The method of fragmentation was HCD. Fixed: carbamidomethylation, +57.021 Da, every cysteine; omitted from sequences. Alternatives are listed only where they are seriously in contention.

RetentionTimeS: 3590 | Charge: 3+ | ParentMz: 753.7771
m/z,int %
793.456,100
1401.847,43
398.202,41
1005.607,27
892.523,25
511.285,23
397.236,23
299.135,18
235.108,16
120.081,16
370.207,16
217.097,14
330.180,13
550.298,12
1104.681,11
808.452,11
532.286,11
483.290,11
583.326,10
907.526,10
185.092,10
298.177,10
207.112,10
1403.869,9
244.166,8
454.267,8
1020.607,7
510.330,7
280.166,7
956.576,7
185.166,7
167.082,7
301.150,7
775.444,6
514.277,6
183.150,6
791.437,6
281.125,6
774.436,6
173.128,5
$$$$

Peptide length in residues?
Length: 21 residues.

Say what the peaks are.
mz,ion
244.166,y2
583.326,y5
793.456,y7
397.236,y7++
892.523,y8
1005.607,y9
1104.681,y10
1401.847,y13
956.576,y18++
235.108,b2
532.286,b5
907.526,b17++
775.444,y7-H2O
217.097,b2-H2O
330.180,b3-H2O
207.112,a2
167.082,internal PS-H2O
185.092,internal PS
280.166,internal SLP-H2O
281.125,internal PSN-H2O
298.177,internal SLP
299.135,internal PSN
301.150,internal SNV
398.202,internal PSNV
510.330,internal PSLVL
511.285,internal PSNVL
550.298,internal PLHTT
120.081,Imm-F

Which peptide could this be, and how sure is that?
1. FSLPSNVLPSLVLVPLHTTPK	almost certain

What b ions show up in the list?
b2, b5 and b17.